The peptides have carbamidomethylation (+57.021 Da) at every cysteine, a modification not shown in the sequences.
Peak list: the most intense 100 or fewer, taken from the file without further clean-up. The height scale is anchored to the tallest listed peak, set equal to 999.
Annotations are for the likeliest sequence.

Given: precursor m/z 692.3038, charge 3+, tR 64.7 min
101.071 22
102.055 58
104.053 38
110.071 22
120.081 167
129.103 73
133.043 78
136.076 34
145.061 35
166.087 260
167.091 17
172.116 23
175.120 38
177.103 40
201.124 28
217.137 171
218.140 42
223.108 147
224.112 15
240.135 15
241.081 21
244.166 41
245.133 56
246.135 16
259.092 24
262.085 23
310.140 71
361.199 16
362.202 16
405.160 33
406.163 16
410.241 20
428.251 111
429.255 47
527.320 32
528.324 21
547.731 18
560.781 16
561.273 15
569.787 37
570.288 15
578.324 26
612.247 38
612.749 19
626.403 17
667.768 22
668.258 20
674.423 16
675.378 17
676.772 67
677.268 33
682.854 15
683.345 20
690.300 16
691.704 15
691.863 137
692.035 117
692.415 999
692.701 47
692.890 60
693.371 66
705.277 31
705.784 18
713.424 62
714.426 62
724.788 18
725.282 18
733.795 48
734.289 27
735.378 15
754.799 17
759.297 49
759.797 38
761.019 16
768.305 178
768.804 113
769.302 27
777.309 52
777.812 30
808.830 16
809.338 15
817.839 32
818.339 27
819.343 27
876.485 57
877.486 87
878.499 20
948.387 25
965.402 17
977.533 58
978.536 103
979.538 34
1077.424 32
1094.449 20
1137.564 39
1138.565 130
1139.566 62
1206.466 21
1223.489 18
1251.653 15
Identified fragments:
166.09 → y1
223.11 → y2
310.14 → y3
965.40 → b8
1094.45 → b9
547.73 → b9²⁺
1223.49 → b10
612.25 → b10²⁺
676.77 → b11²⁺
705.28 → b12²⁺
733.80 → b13²⁺
777.31 → b14²⁺
690.30 → b6-NH3
948.39 → b8-NH3
1077.42 → b9-NH3
1206.47 → b10-NH3
667.77 → b11-H2O²⁺
668.26 → b11-NH3²⁺
724.79 → b13-H2O²⁺
768.31 → b14-H2O²⁺
817.84 → b15-H2O²⁺
101.07 → a1
145.06 → int(GS)
201.12 → int(LS)
241.08 → int(EE-H2O)
259.09 → int(EE)
102.06 → Imm-E
110.07 → Imm-H
120.08 → Imm-F
167.09 → y1 iso1
224.11 → y2 iso1
612.75 → b10²⁺ iso1
677.27 → b11²⁺ iso1
705.78 → b12²⁺ iso1
768.80 → b14-H2O²⁺ iso1
769.30 → b14-H2O²⁺ iso2
777.81 → b14²⁺ iso1
818.34 → b15-H2O²⁺ iso1
Best candidate: QGQHQQEEEEEGGSVLSGF
Chance of being right: 0.99
Mods: none | Calculated mass: 2073.8876 Da | Precursor mass error: +1.0 ppm | Share of listed intensity explained: 34% | Bonds covered: 10 of 18 | Measured neutral mass: 2073.890 Da | Order not fixed by the main ion series: Q1-E8, V15-L16

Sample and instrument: Sample conditions: material: tempeh; extract: SDS lysate, S-Trap tryptic peptides. Protease used: trypsin. Instrument: Orbitrap Exploris 480; fragmentation: HCD.